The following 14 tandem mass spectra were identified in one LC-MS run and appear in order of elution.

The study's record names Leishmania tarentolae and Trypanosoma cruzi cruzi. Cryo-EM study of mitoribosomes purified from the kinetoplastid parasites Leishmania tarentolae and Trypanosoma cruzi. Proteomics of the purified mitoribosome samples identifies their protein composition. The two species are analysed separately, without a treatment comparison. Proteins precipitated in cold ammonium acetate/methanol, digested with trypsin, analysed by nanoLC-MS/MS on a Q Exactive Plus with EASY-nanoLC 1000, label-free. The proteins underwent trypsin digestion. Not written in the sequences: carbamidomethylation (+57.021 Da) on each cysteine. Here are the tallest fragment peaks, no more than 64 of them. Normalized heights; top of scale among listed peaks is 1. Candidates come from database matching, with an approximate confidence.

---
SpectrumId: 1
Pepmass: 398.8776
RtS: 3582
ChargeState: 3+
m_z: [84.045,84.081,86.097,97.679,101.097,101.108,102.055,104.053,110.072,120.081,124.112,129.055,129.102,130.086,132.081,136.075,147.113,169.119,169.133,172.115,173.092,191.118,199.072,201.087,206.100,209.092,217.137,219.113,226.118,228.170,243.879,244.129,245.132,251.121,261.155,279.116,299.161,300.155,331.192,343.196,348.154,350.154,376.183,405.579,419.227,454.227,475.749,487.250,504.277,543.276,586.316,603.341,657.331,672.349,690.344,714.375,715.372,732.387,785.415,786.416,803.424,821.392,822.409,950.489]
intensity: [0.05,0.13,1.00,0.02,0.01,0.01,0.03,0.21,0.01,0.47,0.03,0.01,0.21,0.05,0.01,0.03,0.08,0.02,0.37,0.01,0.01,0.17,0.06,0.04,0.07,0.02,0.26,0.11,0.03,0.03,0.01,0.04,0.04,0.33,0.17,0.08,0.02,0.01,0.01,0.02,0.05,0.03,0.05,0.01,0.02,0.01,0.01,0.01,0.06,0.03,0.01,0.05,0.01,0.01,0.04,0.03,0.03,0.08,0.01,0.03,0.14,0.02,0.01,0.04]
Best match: IMFAEVKDNK, probability 99%
Residues the ladder does not order: I1-M2
Explained peaks:
86.097,imm(L/I)
120.081,imm(F)
251.121,int MF-CO
217.137,a2
129.102,y1-H2O
104.053,imm(M)
191.118,int FA-CO
261.155,y2
803.424,y7
84.081,imm(K-NH3)
219.113,int FA
147.113,y1
732.387,y6
279.116,int MF
504.277,y4
84.045,imm(E-H2O)
130.086,y1-NH3
603.341,y5
376.183,y3
348.154,int FAE
950.489,y8
245.132,b2
244.129,y2-NH3
201.087,int AE
228.170,int VK
102.055,imm(E)
350.154,int MFA
714.375,y6-H2O
343.196,int VKD
487.250,y4-NH3
173.092,int AE-CO
101.108,imm(K)
475.749,y8(2+)
586.316,y5-NH3
300.155,int AEV
785.415,y7-H2O

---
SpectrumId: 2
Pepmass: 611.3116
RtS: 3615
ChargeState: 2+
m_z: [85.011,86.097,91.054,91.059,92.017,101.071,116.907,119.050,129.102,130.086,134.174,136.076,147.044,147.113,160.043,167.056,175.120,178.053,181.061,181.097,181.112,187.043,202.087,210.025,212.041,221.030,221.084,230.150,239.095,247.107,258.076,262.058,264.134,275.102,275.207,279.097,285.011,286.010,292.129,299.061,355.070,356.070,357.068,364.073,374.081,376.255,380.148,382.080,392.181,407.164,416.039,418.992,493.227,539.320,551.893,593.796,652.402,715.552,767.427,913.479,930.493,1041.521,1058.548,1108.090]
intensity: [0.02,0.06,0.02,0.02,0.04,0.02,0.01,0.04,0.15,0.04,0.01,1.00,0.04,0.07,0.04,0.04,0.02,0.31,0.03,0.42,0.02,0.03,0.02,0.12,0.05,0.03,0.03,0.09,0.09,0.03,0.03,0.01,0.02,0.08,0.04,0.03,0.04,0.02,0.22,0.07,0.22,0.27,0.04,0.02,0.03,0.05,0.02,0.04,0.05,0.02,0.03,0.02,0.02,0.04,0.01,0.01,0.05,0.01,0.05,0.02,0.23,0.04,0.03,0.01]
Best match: YQYDLYTKK, probability 99%
Residues the ladder does not order: none
Explained peaks:
136.076,imm(Y)
930.493,y7
292.129,b2
129.102,y1-H2O
230.150,int TK
275.102,b2-NH3
147.113,y1
86.097,imm(L/I)
652.402,y5
767.427,y6
392.181,int YDL
376.255,y3
130.086,y1-NH3
539.320,y4
1041.521,y8-NH3
275.207,y2
1058.548,y8
279.097,int YD
264.134,a2
101.071,imm(Q)
493.227,int DLYT

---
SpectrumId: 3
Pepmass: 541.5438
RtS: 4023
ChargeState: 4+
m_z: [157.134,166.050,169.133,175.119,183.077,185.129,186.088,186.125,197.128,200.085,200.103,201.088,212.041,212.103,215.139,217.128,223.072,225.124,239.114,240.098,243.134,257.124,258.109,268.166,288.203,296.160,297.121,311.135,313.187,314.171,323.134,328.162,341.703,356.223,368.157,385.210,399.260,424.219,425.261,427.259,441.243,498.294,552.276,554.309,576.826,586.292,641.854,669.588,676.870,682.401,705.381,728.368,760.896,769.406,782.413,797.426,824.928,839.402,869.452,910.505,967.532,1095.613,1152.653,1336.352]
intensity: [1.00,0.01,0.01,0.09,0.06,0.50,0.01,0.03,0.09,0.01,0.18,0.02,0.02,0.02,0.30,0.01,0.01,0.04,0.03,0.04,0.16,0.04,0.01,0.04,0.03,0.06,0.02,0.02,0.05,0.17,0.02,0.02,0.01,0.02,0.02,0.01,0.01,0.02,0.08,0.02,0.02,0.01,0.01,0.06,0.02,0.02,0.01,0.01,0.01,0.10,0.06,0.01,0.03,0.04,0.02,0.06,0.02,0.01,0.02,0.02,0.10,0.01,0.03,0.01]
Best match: ALELAQQGAEGKGLDKEHLR, probability 99%
Residues the ladder does not order: A1-L2, A9-E10
Explained peaks:
157.134,a2
185.129,b2
215.139,int LE-CO
200.103,int AQ
314.171,b3
243.134,int LE
682.401,y5
967.532,y8
175.119,y1
425.261,y3
797.426,y6
183.077,int AE-H2O
705.381,y13(2+)
554.309,y4
296.160,b3-H2O
313.187,int LAQ
225.124,int LE-H2O
769.406,y14(2+)
240.098,int GAE-H2O
257.124,int QQ
288.203,y2
186.125,int GK
1152.653,y10
760.896,y14-NH3(2+)
328.162,int AQQ
824.928,y15-NH3(2+)
427.259,b4
910.505,y7
201.088,int AE
441.243,int LAQQ
576.826,y10(2+)
399.260,a4
258.109,int GAE
341.703,y5(2+)
498.294,b5
676.870,y12(2+)
1095.613,y9
186.088,int QG

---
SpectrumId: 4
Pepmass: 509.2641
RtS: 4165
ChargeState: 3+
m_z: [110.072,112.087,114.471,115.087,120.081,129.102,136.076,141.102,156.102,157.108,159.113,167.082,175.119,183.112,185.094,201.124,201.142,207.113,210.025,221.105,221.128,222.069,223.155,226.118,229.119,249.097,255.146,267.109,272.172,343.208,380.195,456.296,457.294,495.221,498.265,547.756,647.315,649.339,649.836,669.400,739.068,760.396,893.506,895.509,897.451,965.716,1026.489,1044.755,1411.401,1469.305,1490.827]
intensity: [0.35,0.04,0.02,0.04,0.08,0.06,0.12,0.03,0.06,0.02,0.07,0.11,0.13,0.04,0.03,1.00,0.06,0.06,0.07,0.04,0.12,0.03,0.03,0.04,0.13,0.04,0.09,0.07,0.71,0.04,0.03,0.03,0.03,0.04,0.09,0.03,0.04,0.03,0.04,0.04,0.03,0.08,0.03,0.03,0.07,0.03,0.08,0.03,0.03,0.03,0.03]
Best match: DIEHLTRYPEPR, probability 90%
Residues the ladder does not order: D1-I2, E3-H4, L5-Y8, P9-E10
Explained peaks:
201.124,a2
272.172,y2
110.072,imm(H)
175.119,y1
229.119,b2
136.076,imm(Y)
498.265,y4
255.146,y2-NH3
267.109,int EH
249.097,int EH-H2O
112.087,imm(R-NH3)
495.221,b4
649.836,y10(2+) iso1
649.339,y10(2+)
380.195,int IEH
157.108,y1-H2O

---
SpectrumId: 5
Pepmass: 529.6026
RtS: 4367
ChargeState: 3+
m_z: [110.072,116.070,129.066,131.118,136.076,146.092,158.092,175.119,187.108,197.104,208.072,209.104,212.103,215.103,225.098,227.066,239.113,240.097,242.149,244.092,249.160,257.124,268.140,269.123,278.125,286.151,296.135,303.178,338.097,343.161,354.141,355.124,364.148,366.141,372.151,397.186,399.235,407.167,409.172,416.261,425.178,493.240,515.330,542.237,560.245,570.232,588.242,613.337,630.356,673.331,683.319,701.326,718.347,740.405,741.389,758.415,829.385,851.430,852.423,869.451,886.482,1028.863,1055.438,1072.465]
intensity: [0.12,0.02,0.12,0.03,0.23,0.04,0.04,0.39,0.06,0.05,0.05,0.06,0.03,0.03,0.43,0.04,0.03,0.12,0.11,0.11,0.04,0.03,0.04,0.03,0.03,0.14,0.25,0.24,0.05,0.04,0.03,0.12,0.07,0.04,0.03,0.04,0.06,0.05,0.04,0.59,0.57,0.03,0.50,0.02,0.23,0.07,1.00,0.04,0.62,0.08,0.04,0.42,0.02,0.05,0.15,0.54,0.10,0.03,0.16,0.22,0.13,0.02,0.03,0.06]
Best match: SHAEYIQQDVLQR, probability 99%
Residues the ladder does not order: S1-H2
Explained peaks:
588.242,b5
630.356,y5
416.261,y3
425.178,b4
758.415,y6
515.330,y4
225.098,b2
701.326,b6
175.119,y1
296.135,b3
303.178,y2
560.245,a5
136.076,imm(Y)
869.451,y7-NH3
741.389,y6-NH3
286.151,y2-NH3
886.482,y7
110.072,imm(H)
242.149,int IQ
244.092,int QD
829.385,b7
673.331,a6
570.232,b5-H2O
364.148,int AEY
399.235,y3-NH3
1072.465,b9
187.108,int DV-CO
209.104,int HA
407.167,b4-H2O
197.104,a2
740.405,y6-H2O
158.092,y1-NH3
397.186,a4
268.140,a3
683.319,b6-H2O
613.337,y5-NH3
343.161,int QDV
372.151,int QQD
278.125,b3-H2O
215.103,int DV
257.124,int QQ
1055.438,b9-NH3

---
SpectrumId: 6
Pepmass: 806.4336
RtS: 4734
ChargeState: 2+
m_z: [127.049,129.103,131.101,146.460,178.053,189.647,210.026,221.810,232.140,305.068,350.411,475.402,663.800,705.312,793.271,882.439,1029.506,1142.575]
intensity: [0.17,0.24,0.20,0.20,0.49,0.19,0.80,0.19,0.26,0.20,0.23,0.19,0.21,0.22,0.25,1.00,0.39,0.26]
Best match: NKQVLFPPNNLDGR, probability 90%
Residues the ladder does not order: N1-V4, P7-D12, G13-R14
Explained peaks:
882.439,y8
1029.506,y9
1142.575,y10
232.140,y2

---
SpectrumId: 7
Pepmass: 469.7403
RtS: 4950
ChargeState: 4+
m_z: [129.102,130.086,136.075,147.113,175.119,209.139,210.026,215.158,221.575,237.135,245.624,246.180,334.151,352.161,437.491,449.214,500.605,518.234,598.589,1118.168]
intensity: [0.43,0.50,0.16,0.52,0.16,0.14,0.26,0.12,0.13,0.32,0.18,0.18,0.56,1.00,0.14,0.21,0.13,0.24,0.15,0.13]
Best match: HVDPSTNQLCHLDIVK, probability 90%
Residues the ladder does not order: H1-V2, S5-I14
Explained peaks:
352.161,b3
334.151,b3-H2O
147.113,y1
130.086,y1-NH3
129.102,y1-H2O
237.135,b2
518.234,b5-H2O
449.214,b4
246.180,y2
209.139,a2

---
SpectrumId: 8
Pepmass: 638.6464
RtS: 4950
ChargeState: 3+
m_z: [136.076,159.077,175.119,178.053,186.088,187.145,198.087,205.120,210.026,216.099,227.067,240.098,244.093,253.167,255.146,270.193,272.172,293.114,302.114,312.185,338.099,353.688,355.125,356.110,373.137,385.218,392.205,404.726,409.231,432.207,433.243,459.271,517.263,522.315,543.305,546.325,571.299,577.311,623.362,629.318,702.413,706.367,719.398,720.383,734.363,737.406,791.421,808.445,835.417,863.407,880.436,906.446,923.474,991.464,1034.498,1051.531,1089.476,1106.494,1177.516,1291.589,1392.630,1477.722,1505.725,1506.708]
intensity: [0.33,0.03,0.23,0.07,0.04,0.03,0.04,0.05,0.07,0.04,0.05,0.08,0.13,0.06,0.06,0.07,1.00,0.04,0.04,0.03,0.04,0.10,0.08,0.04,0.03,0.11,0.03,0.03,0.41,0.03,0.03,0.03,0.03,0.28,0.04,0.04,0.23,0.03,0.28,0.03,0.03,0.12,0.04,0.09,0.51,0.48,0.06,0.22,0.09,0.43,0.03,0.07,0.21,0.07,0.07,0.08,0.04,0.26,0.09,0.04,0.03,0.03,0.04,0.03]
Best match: LRDWYEQDANTLHPR, probability 90%
Residues the ladder does not order: L1-R2
Explained peaks:
272.172,y2
734.363,b5
737.406,y6
863.407,b6
409.231,y3
136.076,imm(Y)
522.315,y4
623.362,y5
1106.494,b8
175.119,y1
571.299,b4
808.445,y7
923.474,y8
244.093,int QD
706.367,a5
385.218,b3
720.383,y6-NH3
835.417,a6
355.125,int EQD-H2O
1051.531,y9
991.464,b7
1034.498,y9-NH3
906.446,y8-NH3
270.193,b2
255.146,y2-NH3
791.421,y7-NH3
253.167,b2-NH3
205.120,y3(2+)
293.114,int YE
216.099,int NT
198.087,int NT-H2O
719.398,y6-H2O
543.305,a4
302.114,int DW
186.088,int AN
392.205,y3-NH3
1392.630,b11
404.726,y7(2+)
432.207,b6(2+)
312.185,y5(2+)
517.263,y9-H2O(2+)
373.137,int EQD

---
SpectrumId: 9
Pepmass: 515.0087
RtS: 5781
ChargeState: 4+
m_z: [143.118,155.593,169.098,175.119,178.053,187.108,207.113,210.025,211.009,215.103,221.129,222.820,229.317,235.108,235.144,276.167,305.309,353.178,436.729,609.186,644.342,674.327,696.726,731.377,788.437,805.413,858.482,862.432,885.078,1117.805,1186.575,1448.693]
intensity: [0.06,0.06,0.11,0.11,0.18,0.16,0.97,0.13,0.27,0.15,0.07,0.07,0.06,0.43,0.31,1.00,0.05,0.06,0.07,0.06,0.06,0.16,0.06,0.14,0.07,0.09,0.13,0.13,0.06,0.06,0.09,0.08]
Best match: AYVDFSSTKRVEPWDTR, probability 90%
Residues the ladder does not order: A1-Y2, D4-F5, T8-E12, P13-D15
Explained peaks:
276.167,y2
207.113,a2
235.108,b2
674.327,y5
187.108,int VD-CO
215.103,int VD
731.377,y12(2+)
862.432,y14(2+)
175.119,y1
644.342,y10(2+)

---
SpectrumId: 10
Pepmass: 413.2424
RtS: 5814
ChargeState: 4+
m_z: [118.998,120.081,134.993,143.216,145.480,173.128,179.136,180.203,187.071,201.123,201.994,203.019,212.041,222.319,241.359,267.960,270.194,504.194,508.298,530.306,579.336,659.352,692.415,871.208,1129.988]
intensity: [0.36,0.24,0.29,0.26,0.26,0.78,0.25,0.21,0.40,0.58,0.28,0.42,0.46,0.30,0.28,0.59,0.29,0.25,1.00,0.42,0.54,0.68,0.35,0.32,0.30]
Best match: LRPYEVSLLAPHVR, probability 90%
Residues the ladder does not order: L1-R2, P3-Y4, V6-L8, P11-R14
Explained peaks:
508.298,y4
659.352,b5
579.336,y5
530.306,b4
692.415,y6
270.194,b2

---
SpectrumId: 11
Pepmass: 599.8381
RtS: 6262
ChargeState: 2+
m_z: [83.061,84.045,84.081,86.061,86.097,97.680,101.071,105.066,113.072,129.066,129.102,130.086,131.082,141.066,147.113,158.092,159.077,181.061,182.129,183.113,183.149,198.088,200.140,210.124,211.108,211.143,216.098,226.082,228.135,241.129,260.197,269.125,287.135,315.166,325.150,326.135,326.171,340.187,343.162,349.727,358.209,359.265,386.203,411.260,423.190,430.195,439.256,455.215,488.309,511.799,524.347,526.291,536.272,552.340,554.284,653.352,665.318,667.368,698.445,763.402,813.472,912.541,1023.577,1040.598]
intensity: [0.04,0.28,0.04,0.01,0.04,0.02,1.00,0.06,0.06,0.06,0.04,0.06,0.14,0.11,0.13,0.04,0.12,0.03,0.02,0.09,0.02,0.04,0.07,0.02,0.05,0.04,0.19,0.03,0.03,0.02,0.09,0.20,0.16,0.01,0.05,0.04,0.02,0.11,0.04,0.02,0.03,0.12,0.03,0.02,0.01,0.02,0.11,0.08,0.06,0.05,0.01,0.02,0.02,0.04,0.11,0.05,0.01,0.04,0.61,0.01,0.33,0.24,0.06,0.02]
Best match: ASQVDPLEVLK, probability 99%
Residues the ladder does not order: A1-S2, P6-L7
Explained peaks:
101.071,imm(Q)
698.445,y6
813.472,y7
84.045,imm(E-H2O)
912.541,y8
269.125,b3-H2O
216.098,int SQ
287.135,b3
131.082,a2
147.113,y1
159.077,b2
359.265,y3
340.187,int PLE
439.256,int PLEV
141.066,b2-H2O
260.197,y2
455.215,int DPLE
200.140,int QV-CO
488.309,y4
1023.577,y9-NH3
130.086,y1-NH3
511.799,y9-H2O(2+)
198.088,int SQ-H2O
129.102,y1-H2O
343.162,int QVD
86.097,imm(L/I)
552.340,int PLEVL
211.143,int PL
84.081,imm(K-NH3)
228.135,int QV
358.209,a4
386.203,b4
183.149,int PL-CO
1040.598,y9
349.727,y6(2+)
430.195,int SQVD
326.171,int DPL
315.166,int SQV

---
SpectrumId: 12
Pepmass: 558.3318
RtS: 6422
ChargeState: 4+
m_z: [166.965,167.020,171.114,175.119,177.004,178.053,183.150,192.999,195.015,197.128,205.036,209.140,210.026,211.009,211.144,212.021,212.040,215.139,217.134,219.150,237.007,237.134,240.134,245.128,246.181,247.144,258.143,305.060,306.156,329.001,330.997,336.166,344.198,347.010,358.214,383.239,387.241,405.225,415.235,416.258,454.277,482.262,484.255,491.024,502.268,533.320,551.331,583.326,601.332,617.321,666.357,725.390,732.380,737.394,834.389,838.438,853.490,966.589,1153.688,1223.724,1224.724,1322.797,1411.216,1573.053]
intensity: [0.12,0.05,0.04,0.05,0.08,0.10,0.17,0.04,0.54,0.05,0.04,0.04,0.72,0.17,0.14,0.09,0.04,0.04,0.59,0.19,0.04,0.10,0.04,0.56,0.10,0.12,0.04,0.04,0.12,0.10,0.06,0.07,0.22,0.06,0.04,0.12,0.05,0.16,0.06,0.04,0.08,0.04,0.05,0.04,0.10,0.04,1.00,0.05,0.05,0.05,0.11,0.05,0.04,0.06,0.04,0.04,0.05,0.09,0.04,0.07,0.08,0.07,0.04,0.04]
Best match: IPFVASVLKRPLATADPAHVK, probability 90%
Residues the ladder does not order: I1-P2, V4-A13, V20-K21
Explained peaks:
551.331,y5
344.198,int PFV
183.150,a2
405.225,int PAHV
211.144,b2
383.239,y3
306.156,int PAH
666.357,y6
502.268,int PFVAS
246.181,y2
454.277,y4
415.235,int PFVA
737.394,y7
601.332,int PFVASV
258.143,int VAS
838.438,y8
240.134,int VAS-H2O
358.214,b3

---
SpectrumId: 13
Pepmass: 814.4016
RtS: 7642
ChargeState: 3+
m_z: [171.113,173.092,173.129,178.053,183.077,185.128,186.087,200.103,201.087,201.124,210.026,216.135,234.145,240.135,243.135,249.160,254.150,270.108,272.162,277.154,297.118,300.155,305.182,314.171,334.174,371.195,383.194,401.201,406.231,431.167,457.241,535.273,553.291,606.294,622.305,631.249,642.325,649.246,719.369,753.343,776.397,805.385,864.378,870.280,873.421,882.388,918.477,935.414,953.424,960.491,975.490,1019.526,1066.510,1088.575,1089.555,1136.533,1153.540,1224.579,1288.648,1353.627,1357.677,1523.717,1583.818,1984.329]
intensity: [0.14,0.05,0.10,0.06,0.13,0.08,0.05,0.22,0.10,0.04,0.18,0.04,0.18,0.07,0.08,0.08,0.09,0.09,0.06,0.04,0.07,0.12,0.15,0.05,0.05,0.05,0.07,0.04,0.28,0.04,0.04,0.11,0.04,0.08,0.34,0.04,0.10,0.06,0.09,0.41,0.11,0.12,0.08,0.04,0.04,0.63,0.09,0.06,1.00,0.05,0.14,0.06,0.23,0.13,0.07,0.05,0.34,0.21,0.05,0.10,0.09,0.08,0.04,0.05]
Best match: AQKEGQYLGLEASLAEMSETASK, probability 99%
Residues the ladder does not order: A1-Q2, K3-E4, G5-Q6, S22-K23
Explained peaks:
953.424,y9
882.388,y8
753.343,y7
622.305,y6
1153.540,y11
406.231,y4
1066.510,y10
200.103,b2
1224.579,y12
234.145,y2
305.182,y3
171.113,int LG
975.490,b9
1088.575,b10
183.077,b2-NH3
805.385,b7
300.155,int GLE
535.273,y5
173.129,int SL-CO
1353.627,y13
642.325,b6
201.087,int EA
918.477,b8
1357.677,b13-H2O
254.150,int ASL-H2O
249.160,int YL-CO
185.128,int LA
864.378,y8-H2O
243.135,int LE
1523.717,y15
272.162,int ASL
935.414,y9-H2O
173.092,int TA
1288.648,b12
186.087,int GQ
314.171,int LEA
334.174,int YLG
371.195,int GLEA
457.241,b4
277.154,int YL
401.201,int LEAS
216.135,y2-H2O
201.124,int SL

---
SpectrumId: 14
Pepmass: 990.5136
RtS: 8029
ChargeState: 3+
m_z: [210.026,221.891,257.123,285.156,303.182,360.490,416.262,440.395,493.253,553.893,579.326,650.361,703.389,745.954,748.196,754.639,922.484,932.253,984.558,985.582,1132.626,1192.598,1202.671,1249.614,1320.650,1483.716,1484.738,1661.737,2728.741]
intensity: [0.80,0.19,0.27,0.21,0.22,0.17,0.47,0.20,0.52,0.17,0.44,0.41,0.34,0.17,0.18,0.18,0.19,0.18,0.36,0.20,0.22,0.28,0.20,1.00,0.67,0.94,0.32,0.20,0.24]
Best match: VANHAPLPALFAQGVYAGGQEEVAYLQR, probability 90%
Residues the ladder does not order: V1-N3, H4-A5, P6-L7, P8-L10, F11-A12, Q13-V15, G19-V23, Q27-R28
Explained peaks:
1249.614,y11
1483.716,y13
1320.650,y12
493.253,b5
416.262,y3
579.326,y4
650.361,y5
984.558,b10
703.389,b7
1192.598,y10
257.123,int AQG
303.182,y2
285.156,b3
1202.671,b12